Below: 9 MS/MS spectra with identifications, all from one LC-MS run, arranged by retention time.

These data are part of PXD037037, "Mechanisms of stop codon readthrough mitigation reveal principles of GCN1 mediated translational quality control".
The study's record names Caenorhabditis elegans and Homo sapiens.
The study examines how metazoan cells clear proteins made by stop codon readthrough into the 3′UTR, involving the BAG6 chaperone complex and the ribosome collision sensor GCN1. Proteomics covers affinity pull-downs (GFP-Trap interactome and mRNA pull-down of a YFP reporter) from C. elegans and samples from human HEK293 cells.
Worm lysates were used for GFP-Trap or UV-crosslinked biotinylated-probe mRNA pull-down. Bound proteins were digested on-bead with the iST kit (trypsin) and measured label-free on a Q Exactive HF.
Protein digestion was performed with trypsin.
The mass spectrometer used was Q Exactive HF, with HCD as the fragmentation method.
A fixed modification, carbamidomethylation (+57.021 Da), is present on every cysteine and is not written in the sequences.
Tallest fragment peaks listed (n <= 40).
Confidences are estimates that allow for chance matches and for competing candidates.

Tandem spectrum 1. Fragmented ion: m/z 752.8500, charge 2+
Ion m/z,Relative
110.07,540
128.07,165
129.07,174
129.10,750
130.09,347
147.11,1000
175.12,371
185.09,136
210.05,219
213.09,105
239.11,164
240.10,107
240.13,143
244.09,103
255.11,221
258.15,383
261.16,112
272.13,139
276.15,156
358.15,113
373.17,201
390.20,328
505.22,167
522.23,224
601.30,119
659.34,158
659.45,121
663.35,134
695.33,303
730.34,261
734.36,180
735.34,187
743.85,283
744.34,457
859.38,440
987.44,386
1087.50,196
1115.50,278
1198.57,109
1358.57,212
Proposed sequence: DRLSEEEQQNEK, near certain, 99%
Explained intensity: 64%
Neutral mass: 1503.685 Da
What each peak is: y1 147.11 | y1-H2O 129.10 | precursor-NH3²⁺ 744.34 | b7 859.38 | b8 987.44 | y2-H2O 258.15 | y1-NH3 130.09 | y3 390.20 | y11²⁺ 695.33 | precursor-H2O²⁺ 743.85 | b9 1115.50 | b6 730.34 | b2-NH3 255.11 | b11 1358.57 | y3-NH3 373.17 | a9 1087.50 | y2 276.15 | b2 272.13 | b5 601.30 | int. NE 244.09

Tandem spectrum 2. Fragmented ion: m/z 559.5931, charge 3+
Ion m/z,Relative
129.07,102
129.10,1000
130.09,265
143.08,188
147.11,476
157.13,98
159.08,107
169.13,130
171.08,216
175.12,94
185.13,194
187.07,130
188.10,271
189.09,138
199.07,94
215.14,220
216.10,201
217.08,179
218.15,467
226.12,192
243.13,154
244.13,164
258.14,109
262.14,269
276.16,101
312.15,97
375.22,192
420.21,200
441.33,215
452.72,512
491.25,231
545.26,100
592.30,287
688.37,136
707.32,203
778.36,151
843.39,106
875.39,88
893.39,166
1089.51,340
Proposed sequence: NTEDKPVDADTASDAK, near certain, 99%
Explained intensity: 61%
Neutral mass: 1675.757 Da
What each peak is: y1-H2O 129.10 | y1 147.11 | y2 218.15 | y11 1089.51 | y6 592.30 | a2 188.10 | y1-NH3 130.09 | y5 491.25 | y7 707.32 | b2 216.10 | y4 420.21 | int. DT 217.08 | y9 893.39 | int. DK 244.13 | y8 778.36 | int. DT-CO 189.09 | int. DA 187.07 | int. AS 159.08 | y11²⁺ 545.26 | int. PVD 312.15 | b2-NH3 199.07

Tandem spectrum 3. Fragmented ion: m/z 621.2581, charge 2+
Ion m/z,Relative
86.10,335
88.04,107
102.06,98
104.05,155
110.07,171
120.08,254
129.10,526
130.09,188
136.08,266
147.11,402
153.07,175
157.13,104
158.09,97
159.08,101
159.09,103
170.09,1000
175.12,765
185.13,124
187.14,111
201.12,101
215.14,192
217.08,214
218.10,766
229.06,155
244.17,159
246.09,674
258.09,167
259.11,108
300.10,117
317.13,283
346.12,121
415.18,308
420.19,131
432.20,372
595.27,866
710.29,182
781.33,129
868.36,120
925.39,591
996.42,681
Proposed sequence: NMAGSADYPCR, near certain, 99%
Explained intensity: 60%
Neutral mass: 1240.502 Da
What each peak is: y4 595.27 | a2 218.10 | y1 175.12 | y9 996.42 | b2 246.09 | y8 925.39 | y3 432.20 | y3-NH3 415.18 | b3 317.13 | immonium Y 136.08 | y5 710.29 | int. PC 258.09 | b2-NH3 229.06 | immonium M 104.05 | y6 781.33 | y7 868.36 | b3-NH3 300.10 | immonium D 88.04 | int. SA 159.08 | y1-NH3 158.09

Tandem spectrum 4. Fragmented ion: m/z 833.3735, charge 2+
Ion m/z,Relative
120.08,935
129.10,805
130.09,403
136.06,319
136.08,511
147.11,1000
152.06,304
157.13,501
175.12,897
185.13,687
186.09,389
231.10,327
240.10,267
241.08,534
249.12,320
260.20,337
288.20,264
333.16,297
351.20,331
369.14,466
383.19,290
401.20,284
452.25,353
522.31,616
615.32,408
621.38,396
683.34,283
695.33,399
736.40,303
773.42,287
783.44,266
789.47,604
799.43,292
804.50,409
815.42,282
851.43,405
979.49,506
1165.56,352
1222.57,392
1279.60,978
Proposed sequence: EEQGGGEQDDVSFLR, near certain, 99%
Explained intensity: 45%
Neutral mass: 1664.732 Da
What each peak is: y12 1279.60 | immonium F 120.08 | y1 175.12 | y4 522.31 | b2-H2O 241.08 | y8 979.49 | b3-H2O 369.14 | y7 851.43 | y13-H2O²⁺ 695.33 | y5 621.38 | y11 1222.57 | int. QG 186.09 | y10 1165.56 | a2 231.10 | y6 736.40 | y2 288.20

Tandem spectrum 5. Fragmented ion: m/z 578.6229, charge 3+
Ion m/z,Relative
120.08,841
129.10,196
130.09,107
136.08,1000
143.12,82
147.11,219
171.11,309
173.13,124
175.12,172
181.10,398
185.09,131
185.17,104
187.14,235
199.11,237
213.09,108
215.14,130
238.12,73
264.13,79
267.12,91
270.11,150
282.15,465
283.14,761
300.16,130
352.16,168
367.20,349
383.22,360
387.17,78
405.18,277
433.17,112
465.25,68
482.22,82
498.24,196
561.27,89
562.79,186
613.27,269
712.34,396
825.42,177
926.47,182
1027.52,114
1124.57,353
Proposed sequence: FYPTTPTTIVDDHAR, near certain, 99%
Explained intensity: 72%
Neutral mass: 1732.847 Da
What each peak is: immonium Y 136.08 | immonium F 120.08 | a2 283.14 | int. PTT-H2O 282.15 | int. PT-H2O 181.10 | y6 712.34 | y3 383.22 | y10 1124.57 | int. PT-CO 171.11 | y5 613.27 | int. PT 199.11 | int. TI-CO 187.14 | y4 498.24 | y10²⁺ 562.79 | y8 926.47 | y7 825.42 | y1 175.12 | int. TI 215.14 | int. PTT 300.16 | y9 1027.52

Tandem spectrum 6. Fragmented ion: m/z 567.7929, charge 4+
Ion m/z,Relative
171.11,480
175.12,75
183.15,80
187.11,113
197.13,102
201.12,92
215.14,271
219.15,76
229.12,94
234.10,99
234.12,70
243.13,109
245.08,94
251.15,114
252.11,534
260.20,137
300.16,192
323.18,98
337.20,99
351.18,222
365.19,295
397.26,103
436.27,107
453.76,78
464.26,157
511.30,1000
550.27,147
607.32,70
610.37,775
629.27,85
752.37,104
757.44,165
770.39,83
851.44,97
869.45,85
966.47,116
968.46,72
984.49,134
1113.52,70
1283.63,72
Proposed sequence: AVELLNHYVDENNFVGGHLK, very likely, 90%
Explained intensity: 70%
Neutral mass: 2267.142 Da
What each peak is: y5 511.30 | y6 610.37 | int. NH 252.11 | b2 171.11 | int. LNH 365.19 | int. EL-CO 215.14 | int. VGGH 351.18 | b3 300.16 | y7 757.44 | y2 260.20 | int. HL 251.15 | int. EL 243.13 | y4-H2O 436.27 | y3 397.26 | int. VE 229.12 | int. DE 245.08 | int. VE-CO 201.12 | b11 1283.63

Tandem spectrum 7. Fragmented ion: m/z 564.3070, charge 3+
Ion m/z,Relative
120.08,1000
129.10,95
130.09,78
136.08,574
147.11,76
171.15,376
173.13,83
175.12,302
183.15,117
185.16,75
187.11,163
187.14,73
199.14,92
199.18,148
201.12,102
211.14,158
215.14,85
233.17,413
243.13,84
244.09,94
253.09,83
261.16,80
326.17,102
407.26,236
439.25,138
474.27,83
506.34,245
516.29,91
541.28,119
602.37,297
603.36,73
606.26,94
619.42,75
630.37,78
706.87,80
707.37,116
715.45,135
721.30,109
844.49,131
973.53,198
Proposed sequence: FLQDTIEEIGLERK, very likely, 90%
Explained intensity: 40%
Neutral mass: 1689.899 Da
What each peak is: immonium F 120.08 | a2 233.17 | y5 602.37 | y8 973.53 | y6 715.45 | y7 844.49 | y12-NH3²⁺ 707.37 | y1-H2O 129.10 | y12-H2O²⁺ 706.87 | b2 261.16 | y1-NH3 130.09 | y1 147.11

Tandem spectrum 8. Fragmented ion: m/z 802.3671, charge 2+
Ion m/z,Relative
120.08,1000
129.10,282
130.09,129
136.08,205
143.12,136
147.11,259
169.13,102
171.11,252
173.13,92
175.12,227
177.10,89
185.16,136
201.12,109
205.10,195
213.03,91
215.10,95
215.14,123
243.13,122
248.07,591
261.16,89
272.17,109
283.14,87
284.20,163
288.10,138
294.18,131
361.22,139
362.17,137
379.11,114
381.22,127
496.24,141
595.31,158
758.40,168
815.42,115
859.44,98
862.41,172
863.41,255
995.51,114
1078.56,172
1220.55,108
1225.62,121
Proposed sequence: SCMFGNQAIVDSFK, near certain, 99%
Explained intensity: 53%
Neutral mass: 1602.720 Da
What each peak is: immonium F 120.08 | b2 248.07 | y1-H2O 129.10 | y1 147.11 | int. FG 205.10 | y10 1078.56 | int. AIV 284.20 | y5 595.31 | y4 496.24 | y2 294.18 | y1-NH3 130.09 | y3 381.22 | y11 1225.62 | b3 379.11 | int. VD 215.10 | int. FG-CO 177.10

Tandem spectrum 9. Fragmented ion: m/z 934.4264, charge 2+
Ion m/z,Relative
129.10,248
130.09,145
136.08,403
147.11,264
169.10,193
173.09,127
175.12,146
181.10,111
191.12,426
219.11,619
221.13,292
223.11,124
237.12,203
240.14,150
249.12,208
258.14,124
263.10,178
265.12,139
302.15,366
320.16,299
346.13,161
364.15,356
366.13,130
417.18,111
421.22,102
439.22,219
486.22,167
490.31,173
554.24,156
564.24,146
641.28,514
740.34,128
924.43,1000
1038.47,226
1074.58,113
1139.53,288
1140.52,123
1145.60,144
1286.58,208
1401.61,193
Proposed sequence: FATFDFTNPSVSDYEK, near certain, 99%
Explained intensity: 79%
Neutral mass: 1866.838 Da
What each peak is: y8 924.43 | b2 219.11 | y5 641.28 | a2 191.12 | immonium Y 136.08 | b3-H2O 302.15 | int. TFD 364.15 | b3 320.16 | int. TF-CO 221.13 | y10 1139.53 | y1 147.11 | y1-H2O 129.10 | y9 1038.47 | y3 439.22 | y11 1286.58 | int. TF 249.12 | y12 1401.61 | int. FD 263.10 | int. PSVSD 486.22 | y4 554.24 | b5-H2O 564.24 | y1-NH3 130.09 | int. SDY 366.13 | y6 740.34 | int. AT 173.09 | y2-H2O 258.14